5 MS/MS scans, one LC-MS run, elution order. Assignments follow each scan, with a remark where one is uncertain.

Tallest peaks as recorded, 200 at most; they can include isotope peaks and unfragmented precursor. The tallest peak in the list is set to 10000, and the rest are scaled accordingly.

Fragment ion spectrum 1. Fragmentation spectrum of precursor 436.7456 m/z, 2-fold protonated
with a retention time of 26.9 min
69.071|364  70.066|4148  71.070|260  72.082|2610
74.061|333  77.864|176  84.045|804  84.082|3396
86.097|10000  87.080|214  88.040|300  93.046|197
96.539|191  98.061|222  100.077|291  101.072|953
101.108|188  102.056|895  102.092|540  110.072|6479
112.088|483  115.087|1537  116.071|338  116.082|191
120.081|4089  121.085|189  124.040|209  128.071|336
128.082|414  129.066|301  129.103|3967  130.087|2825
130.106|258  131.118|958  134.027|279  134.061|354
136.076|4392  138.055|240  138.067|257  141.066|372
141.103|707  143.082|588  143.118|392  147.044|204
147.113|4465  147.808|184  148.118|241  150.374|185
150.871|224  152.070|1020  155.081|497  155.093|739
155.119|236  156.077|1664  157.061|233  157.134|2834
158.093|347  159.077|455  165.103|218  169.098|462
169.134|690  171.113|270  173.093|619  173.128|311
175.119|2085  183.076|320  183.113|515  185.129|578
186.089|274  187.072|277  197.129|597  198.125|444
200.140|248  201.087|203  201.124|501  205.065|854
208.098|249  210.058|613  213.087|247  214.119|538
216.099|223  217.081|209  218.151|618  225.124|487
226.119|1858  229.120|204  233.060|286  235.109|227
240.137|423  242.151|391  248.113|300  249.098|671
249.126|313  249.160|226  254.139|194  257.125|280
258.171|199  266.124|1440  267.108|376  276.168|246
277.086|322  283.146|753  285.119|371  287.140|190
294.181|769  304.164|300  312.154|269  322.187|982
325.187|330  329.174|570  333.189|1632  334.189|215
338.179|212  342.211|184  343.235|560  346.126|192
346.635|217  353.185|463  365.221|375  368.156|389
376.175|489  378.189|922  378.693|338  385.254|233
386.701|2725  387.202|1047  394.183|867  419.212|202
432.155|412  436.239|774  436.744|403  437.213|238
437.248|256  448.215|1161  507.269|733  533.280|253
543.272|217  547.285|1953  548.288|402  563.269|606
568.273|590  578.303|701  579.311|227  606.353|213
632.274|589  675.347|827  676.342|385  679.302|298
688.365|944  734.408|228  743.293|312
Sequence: HQQLAFK with an M+1 precursor, 90%
Chemical formula: C40H62N12O10 | Share of listed intensity explained: 38% | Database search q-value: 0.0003 | Source protein: Piwi-like protein 1 (prg-1, P90786) | Species: Caenorhabditis elegans | Neutral mass: 871.477 Da (M+1 peak) | Order not fixed by the main ion series: none
Peak labels:
* 147.113 = y_1
* 294.181 = y_2
* 365.221 = y_3
* 606.353 = y_5
* 734.408 = y_6
* 266.124 = b_2
* 394.183 = b_3
* 507.269 = b_4
* 254.139 = b_4++
* 578.303 = b_5
* 129.103 = y_1-H2O
* 130.087 = y_1-NH3
* 248.113 = b_2-H2O
* 249.098 = b_2-NH3
* 376.175 = b_3-H2O
* 84.045 = Q-NH3 immonium
* 84.082 = K-NH3 immonium
* 86.097 = L/I immonium
* 101.072 = Q immonium
* 101.108 = K immonium
* 110.072 = H immonium
* 120.081 = F immonium
* 121.085 = F immonium 13C
* 130.106 = y_1-H2O 13C
* 148.118 = y_1 13C
* 579.311 = b_5 13C

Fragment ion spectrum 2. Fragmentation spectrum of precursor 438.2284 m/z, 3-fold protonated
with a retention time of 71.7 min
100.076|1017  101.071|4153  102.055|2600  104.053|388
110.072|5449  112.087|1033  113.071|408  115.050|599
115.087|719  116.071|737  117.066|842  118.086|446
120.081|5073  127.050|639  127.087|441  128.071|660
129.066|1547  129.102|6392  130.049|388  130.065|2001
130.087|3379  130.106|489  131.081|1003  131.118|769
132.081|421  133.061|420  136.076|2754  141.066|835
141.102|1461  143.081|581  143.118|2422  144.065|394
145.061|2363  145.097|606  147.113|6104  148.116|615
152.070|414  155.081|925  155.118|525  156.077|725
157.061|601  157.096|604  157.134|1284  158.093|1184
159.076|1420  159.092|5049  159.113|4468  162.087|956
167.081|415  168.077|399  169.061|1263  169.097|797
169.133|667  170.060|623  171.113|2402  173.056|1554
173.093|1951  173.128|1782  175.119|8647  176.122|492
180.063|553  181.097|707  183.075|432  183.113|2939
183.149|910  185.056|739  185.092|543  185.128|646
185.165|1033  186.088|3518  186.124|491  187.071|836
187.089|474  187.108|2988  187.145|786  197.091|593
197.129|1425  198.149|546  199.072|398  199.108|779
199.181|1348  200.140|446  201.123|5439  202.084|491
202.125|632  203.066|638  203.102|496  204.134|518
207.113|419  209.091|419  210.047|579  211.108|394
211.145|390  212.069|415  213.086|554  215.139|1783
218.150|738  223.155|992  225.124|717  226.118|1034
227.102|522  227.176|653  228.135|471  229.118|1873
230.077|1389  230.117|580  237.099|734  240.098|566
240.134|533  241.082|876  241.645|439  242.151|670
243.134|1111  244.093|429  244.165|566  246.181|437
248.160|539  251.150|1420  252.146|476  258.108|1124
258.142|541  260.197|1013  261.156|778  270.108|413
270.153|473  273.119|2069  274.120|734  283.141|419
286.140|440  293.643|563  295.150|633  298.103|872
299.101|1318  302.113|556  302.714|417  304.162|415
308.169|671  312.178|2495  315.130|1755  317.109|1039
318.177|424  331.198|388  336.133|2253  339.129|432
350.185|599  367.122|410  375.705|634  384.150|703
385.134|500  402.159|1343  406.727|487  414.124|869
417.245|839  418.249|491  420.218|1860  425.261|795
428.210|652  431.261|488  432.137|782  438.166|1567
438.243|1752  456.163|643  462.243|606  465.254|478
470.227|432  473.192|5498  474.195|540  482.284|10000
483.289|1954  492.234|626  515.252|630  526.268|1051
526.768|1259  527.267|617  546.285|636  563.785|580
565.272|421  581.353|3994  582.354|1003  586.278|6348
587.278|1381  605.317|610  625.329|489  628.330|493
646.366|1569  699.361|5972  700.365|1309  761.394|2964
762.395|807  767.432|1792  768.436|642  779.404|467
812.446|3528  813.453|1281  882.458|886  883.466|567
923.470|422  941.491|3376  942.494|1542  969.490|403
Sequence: VSGQELLIHC(cam)R(cit), 90%
Chemical formula: C55H93N17O18S | Mass error: +2.2 ppm | Share of listed intensity explained: 27% | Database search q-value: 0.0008 | Source protein: Heat shock protein Hsp-12.2 (hsp-12.2, P34328) | Species: Caenorhabditis elegans | Neutral mass: 1311.663 Da | Order not fixed by the main ion series: V1-S2, G3-Q4, C10-R11
Peak labels:
* 336.133 = y_2
* 473.192 = y_3
* 237.099 = y_3++
* 586.278 = y_4
* 293.643 = y_4++
* 699.361 = y_5
* 350.185 = y_5++
* 812.446 = y_6
* 406.727 = y_6++
* 941.491 = y_7
* 563.785 = y_9++
* 187.108 = b_2
* 158.093 = y_1-H2O
* 159.076 = y_1-NH3
* 456.163 = y_3-NH3
* 923.470 = y_7-H2O
* 462.243 = y_7-H2O++
* 526.268 = y_8-H2O++
* 526.768 = y_8-NH3++
* 169.097 = b_2-H2O
* 226.118 = b_3-H2O
* 159.113 = a_2
* 273.119 = internal SGQ
* 315.130 = internal GQE
* 402.159 = internal SGQE
* 101.071 = Q immonium
* 102.055 = E immonium
* 110.072 = H immonium
* 274.120 = internal SGQ 13C
* 474.195 = y_3 13C
* 527.267 = y_8-NH3++ 13C
* 587.278 = y_4 13C
* 700.365 = y_5 13C
* 813.453 = y_6 13C
* 942.494 = y_7 13C

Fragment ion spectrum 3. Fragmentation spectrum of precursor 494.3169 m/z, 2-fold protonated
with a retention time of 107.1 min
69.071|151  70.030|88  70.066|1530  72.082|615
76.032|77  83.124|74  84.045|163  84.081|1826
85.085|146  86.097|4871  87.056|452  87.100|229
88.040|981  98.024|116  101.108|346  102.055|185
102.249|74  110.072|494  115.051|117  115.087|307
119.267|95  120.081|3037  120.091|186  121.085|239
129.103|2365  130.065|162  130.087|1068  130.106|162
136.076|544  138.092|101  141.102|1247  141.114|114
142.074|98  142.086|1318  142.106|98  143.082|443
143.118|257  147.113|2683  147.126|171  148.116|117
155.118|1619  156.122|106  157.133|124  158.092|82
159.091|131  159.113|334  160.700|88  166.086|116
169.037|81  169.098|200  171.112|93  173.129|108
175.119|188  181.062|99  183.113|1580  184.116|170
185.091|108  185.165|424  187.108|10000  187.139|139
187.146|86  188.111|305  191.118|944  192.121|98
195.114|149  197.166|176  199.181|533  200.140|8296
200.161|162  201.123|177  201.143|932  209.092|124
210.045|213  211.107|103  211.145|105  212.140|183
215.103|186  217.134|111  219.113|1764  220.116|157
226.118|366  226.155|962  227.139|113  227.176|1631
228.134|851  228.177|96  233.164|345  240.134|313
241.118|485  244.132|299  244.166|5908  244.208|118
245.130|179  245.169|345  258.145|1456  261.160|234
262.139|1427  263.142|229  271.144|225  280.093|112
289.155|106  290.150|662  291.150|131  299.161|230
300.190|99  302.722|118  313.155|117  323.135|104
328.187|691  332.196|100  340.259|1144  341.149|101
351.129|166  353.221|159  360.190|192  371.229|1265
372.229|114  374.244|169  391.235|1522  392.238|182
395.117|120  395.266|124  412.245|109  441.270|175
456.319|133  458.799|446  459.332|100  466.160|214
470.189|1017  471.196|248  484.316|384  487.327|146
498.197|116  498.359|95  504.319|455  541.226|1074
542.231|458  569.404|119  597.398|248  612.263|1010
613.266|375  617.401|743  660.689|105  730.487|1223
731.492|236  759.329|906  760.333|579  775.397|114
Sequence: AK(cm)LILFPK, 75%
Neutral mass: 986.619 Da
Peak labels:
* 147.113 = y_1
* 244.166 = y_2
* 391.235 = y_3
* 504.319 = y_4
* 617.401 = y_5
* 730.487 = y_6
* 458.799 = y_7++
* 258.145 = b_2
* 371.229 = b_3
* 484.316 = b_4
* 597.398 = b_5
* 129.103 = y_1-H2O
* 130.087 = y_1-NH3
* 226.155 = y_2-H2O
* 227.139 = y_2-NH3
* 240.134 = b_2-H2O
* 241.118 = b_2-NH3
* 353.221 = b_3-H2O
* 456.319 = a_4
* 569.404 = a_5
* 340.259 = internal LIL
* 374.244 = internal ILF
* 487.327 = internal LILF
* 70.066 = P immonium
* 84.081 = K-NH3 immonium
* 86.097 = L/I immonium
* 101.108 = K immonium
* 120.081 = F immonium
* 85.085 = K-NH3 immonium 13C
* 87.100 = L/I immonium 13C
* 121.085 = F immonium 13C
* 130.106 = y_1-H2O 13C
* 148.116 = y_1 13C
* 245.169 = y_2 13C
* 372.229 = b_3 13C
* 392.238 = y_3 13C
* 731.492 = y_6 13C

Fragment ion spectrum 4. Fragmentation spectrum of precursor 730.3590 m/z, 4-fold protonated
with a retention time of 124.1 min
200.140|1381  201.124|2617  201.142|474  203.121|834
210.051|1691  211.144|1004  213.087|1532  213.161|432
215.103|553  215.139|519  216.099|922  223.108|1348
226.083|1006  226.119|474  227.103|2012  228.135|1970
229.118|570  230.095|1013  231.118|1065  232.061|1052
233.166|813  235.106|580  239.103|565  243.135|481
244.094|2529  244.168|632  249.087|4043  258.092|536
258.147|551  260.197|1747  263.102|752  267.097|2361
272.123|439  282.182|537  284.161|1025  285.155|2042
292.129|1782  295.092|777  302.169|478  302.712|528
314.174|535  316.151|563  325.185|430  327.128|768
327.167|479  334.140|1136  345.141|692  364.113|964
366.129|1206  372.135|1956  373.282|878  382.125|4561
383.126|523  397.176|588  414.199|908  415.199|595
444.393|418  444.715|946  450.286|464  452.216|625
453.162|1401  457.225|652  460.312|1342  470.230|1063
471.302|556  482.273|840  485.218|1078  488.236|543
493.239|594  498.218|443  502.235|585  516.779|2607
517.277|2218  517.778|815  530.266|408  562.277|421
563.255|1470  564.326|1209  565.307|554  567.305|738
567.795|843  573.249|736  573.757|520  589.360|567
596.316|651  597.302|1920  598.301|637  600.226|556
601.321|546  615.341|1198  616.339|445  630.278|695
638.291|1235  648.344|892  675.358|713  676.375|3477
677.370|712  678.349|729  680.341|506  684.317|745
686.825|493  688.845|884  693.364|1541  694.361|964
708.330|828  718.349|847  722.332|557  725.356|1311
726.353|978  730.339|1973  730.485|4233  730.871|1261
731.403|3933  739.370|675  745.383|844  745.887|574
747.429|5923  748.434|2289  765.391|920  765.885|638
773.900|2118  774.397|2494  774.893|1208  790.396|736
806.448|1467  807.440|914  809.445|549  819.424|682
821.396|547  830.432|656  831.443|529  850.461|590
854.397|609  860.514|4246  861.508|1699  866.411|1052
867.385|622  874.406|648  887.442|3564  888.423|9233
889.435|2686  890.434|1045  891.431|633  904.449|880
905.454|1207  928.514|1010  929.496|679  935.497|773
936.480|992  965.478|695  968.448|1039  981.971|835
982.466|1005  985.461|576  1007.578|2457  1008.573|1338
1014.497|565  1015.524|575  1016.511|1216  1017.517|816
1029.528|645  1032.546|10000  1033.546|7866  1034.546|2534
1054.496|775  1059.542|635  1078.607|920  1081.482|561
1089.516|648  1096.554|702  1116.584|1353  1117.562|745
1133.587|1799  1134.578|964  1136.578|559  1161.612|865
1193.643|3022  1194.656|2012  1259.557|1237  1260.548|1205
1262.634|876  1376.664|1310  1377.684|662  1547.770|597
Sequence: YQN(deam)RIPDPC(cam)NIGLNETPEIENRFK, 95%
Chemical formula: C126H196N36O42S | Mass error: +1.4 ppm | Share of listed intensity explained: 34% | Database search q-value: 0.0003 | Source protein: ATP synthase subunit d, mitochondrial (atp-5, Q17763) | Species: Caenorhabditis elegans | Neutral mass: 2917.407 Da | Order not fixed by the main ion series: Y1-Q2, N3-R4, I5-D7, R22-K24
Peak labels:
* 450.286 = y_3
* 564.326 = y_4
* 693.364 = y_5
* 806.448 = y_6
* 935.497 = y_7
* 1032.546 = y_8
* 516.779 = y_8++
* 1133.587 = y_9
* 567.305 = y_9++
* 1262.634 = y_10
* 1376.664 = y_11
* 688.845 = y_11++
* 745.383 = y_12++
* 773.900 = y_13++
* 830.432 = y_14++
* 292.129 = b_2
* 563.255 = b_4
* 888.423 = b_7
* 444.715 = b_7++
* 985.461 = b_8
* 493.239 = b_8++
* 573.249 = b_9++
* 1259.557 = b_10
* 630.278 = b_10++
* 686.825 = b_11++
* 675.358 = y_5-H2O
* 1015.524 = y_8-NH3
* 1116.584 = y_9-NH3
* 680.341 = y_11-NH3++
* 765.391 = y_13-NH3++
* 968.448 = b_8-NH3
* 285.155 = internal NIG
* 327.128 = internal NET-H2O
* 345.141 = internal NET
* 372.135 = internal PC(cam)N
* 414.199 = internal GLNE
* 482.273 = internal N(deam)RIP
* 485.218 = internal PC(cam)NI
* 739.370 = internal PEIENR
* 517.277 = y_8++ 13C
* 517.778 = y_8++ 13C2
* 694.361 = y_5 13C
* 745.887 = y_12++ 13C
* 774.397 = y_13++ 13C
* 774.893 = y_13++ 13C2
* 1033.546 = y_8 13C
* 1034.546 = y_8 13C2

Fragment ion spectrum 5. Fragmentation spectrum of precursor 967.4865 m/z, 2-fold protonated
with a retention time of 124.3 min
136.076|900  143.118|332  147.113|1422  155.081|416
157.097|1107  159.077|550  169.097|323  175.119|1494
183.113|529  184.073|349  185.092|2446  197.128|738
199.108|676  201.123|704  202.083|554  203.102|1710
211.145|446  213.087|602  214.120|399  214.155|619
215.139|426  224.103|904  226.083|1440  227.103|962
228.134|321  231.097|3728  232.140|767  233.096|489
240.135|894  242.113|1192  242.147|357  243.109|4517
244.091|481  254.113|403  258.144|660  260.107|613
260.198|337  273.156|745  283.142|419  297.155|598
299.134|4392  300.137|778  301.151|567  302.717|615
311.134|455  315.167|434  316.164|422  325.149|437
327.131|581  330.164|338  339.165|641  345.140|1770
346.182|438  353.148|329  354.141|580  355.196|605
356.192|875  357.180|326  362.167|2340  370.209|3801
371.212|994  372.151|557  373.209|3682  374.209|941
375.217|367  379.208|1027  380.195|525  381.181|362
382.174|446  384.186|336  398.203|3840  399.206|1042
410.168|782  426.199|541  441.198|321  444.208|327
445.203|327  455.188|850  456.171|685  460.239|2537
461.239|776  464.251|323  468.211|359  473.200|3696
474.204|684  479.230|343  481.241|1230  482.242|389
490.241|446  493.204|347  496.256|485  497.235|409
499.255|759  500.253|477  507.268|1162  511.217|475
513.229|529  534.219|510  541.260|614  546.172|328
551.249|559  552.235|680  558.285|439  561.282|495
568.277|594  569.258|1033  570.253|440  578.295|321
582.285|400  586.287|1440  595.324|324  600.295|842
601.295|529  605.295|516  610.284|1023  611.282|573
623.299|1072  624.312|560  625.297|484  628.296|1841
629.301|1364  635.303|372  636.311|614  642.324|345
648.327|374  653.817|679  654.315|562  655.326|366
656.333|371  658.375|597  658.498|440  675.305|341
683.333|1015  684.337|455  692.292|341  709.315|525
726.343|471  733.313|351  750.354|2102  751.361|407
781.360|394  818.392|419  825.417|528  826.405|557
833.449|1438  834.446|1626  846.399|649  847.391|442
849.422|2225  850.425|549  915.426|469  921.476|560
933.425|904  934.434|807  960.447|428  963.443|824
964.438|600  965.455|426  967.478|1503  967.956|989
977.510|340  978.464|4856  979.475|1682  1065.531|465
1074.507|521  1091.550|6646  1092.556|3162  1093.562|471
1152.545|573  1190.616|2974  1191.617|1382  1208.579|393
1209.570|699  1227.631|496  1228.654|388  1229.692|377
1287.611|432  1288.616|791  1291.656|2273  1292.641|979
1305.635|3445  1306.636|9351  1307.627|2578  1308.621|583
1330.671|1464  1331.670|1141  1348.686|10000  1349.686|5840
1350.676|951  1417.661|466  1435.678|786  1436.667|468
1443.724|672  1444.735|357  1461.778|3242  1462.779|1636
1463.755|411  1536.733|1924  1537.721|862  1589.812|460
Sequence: TENQLGTVIEVNEQFGR, 99%
Chemical formula: C82H132N24O30 | Mass error: +2.2 ppm | Share of listed intensity explained: 39% | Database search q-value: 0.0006 | Source protein: Probable voltage-dependent anion-selective channel (vdac-1, Q21752) | Species: Caenorhabditis elegans | Neutral mass: 1932.958 Da | Order not fixed by the main ion series: T1-E2
Peak labels:
* 175.119 = y_1
* 232.140 = y_2
* 379.208 = y_3
* 507.268 = y_4
* 636.311 = y_5
* 750.354 = y_6
* 849.422 = y_7
* 978.464 = y_8
* 1091.550 = y_9
* 1190.616 = y_10
* 1291.656 = y_11
* 1348.686 = y_12
* 1461.778 = y_13
* 231.097 = b_2
* 345.140 = b_3
* 473.200 = b_4
* 586.287 = b_5
* 490.241 = y_4-NH3
* 960.447 = y_8-H2O
* 1330.671 = y_12-H2O
* 213.087 = b_2-H2O
* 327.131 = b_3-H2O
* 455.188 = b_4-H2O
* 456.171 = b_4-NH3
* 568.277 = b_5-H2O
* 569.258 = b_5-NH3
* 625.297 = b_6-H2O
* 726.343 = b_7-H2O
* 825.417 = b_8-H2O
* 203.102 = a_2
* 445.203 = a_4
* 558.285 = a_5
* 967.478 = precursor++
* 240.135 = internal GTV-H2O
* 258.144 = internal GTV
* 354.141 = internal ENQ-H2O
* 356.192 = internal NQL
* 372.151 = internal ENQ
* 474.204 = b_4 13C
* 751.361 = y_6 13C
* 850.425 = y_7 13C
* 979.475 = y_8 13C
* 1092.556 = y_9 13C
* 1093.562 = y_9 13C2
* 1191.617 = y_10 13C
* 1331.670 = y_12-H2O 13C
* 1349.686 = y_12 13C
* 1462.779 = y_13 13C

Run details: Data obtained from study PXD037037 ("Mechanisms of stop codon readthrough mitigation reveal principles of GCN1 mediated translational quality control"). The study's record names Caenorhabditis elegans and Homo sapiens. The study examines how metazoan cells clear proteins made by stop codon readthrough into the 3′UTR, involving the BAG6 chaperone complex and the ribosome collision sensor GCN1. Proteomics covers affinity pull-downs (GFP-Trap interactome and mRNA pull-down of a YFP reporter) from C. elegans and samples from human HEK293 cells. Protease used: trypsin. Instrument: Q Exactive HF; fragmentation: HCD.